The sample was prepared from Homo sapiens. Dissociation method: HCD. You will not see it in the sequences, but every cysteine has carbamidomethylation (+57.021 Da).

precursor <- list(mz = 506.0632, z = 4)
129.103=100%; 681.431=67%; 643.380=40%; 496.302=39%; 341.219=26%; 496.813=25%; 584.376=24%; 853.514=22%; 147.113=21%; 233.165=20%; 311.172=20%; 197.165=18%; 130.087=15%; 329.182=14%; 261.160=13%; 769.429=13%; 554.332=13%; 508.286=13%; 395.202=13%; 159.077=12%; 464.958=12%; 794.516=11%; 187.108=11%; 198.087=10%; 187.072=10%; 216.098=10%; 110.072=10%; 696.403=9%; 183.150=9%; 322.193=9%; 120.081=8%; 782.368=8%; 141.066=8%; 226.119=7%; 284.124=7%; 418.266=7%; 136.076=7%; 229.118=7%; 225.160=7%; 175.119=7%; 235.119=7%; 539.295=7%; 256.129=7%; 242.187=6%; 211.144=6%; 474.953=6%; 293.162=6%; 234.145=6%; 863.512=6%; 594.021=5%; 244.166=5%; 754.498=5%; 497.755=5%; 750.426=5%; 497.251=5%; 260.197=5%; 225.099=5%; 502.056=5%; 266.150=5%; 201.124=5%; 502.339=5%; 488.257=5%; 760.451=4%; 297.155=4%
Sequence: KIFIKPNAQKPLPQALSK 90%
Modifications: none
Intensity explained: 34%
Protein match: Exosome complex component 10 (EXOSC10, Q01780)
Location: 201-218
Precursor neutral mass: 2020.224 Da
Fragment assignments:
129.103	y1-H2O
643.380	y6
853.514	y8
147.113	y1
130.087	y1-NH3
696.403	y13++
322.193	y6++
120.081	immonium F
418.266	y4
225.160	b2-NH3
539.295	PNAQK internal
242.187	b2
234.145	y2
594.021	y16+++
201.124	y4-NH3++
502.339	b4
760.451	y14++
297.155	PQA internal